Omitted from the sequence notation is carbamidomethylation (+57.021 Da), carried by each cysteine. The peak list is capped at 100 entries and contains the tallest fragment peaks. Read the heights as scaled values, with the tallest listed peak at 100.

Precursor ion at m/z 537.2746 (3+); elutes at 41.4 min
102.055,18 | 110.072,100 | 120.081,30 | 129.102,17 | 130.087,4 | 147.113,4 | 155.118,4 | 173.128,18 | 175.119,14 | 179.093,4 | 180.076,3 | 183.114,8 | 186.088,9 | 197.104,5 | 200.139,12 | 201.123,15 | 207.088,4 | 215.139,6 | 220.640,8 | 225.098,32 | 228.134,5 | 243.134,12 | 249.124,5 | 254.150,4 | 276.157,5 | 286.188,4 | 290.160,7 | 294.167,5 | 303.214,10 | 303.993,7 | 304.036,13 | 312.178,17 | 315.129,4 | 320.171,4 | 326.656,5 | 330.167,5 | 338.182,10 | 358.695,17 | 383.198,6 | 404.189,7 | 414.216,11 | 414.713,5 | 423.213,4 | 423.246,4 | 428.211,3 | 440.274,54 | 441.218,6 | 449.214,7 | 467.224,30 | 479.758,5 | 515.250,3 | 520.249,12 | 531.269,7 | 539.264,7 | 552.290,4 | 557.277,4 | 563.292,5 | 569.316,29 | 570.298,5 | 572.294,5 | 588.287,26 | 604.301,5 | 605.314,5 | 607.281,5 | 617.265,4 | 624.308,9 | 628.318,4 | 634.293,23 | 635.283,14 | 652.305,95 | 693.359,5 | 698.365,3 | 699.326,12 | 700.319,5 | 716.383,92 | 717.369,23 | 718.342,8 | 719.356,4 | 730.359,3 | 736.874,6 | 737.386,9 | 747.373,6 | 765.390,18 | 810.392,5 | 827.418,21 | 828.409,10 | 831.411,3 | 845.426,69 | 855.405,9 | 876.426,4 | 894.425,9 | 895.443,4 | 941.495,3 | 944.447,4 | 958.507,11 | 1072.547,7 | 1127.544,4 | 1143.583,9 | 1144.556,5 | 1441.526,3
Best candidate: HSLEANIEFEHRK (very strong, 99%)
Modified residues: none
Bonds covered: 12 of 12
Neutral mass: 1608.802 Da
Order taken from the database: none
Explained peaks:
- 102.055: E immonium
- 110.072: H immonium
- 120.081: F immonium
- 129.102: y1-H2O
- 130.087: y1-NH3
- 147.113: y1
- 173.128: int. SL-CO
- 183.114: int. SL-H2O
- 186.088: int. AN
- 197.104: a2
- 200.139: int. NI-CO
- 201.123: int. SL
- 207.088: b2-H2O
- 215.139: int. LE-CO
- 220.640: y3²⁺
- 225.098: b2
- 228.134: int. NI
- 243.134: int. LE
- 276.157: y4-H2O²⁺
- 286.188: y2-NH3
- 294.167: int. HR
- 303.214: y2
- 315.129: int. EAN
- 320.171: b3-H2O
- 326.656: b6²⁺
- 330.167: int. SLE
- 338.182: b3
- 358.695: y5²⁺
- 383.198: b7²⁺
- 414.216: y6-H2O²⁺
- 423.213: y6²⁺
- 423.246: y3-NH3
- 428.211: int. LEAN
- 440.274: y3
- 449.214: b4-H2O
- 467.224: b4
- 479.758: y7²⁺
- 520.249: b5-H2O
- 531.269: prec-H2O³⁺
- 552.290: y4-NH3
- 563.292: y9-H2O²⁺
- 569.316: y4
- 572.294: y9²⁺
- 624.308: a6
- 634.293: b6-H2O
- 635.283: b6-NH3
- 652.305: b6
- 693.359: y11²⁺
- 698.365: y5-H2O
- 716.383: y5
- 736.874: y12²⁺
- 747.373: b7-H2O
- 765.390: b7
- 827.418: y6-H2O
- 845.426: y6
- 876.426: b8-H2O
- 894.425: b8
- 958.507: y7
- 1072.547: y8
- 1143.583: y9

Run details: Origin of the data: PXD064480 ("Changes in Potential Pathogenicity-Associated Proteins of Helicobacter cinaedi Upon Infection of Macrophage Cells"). The material is from Helicobacter cinaedi CCUG 18818 = ATCC BAA-847. Sample details: strain: ATCC BAA-847. Proteins were proteolysed with trypsin. The instrument used was Q Exactive HF.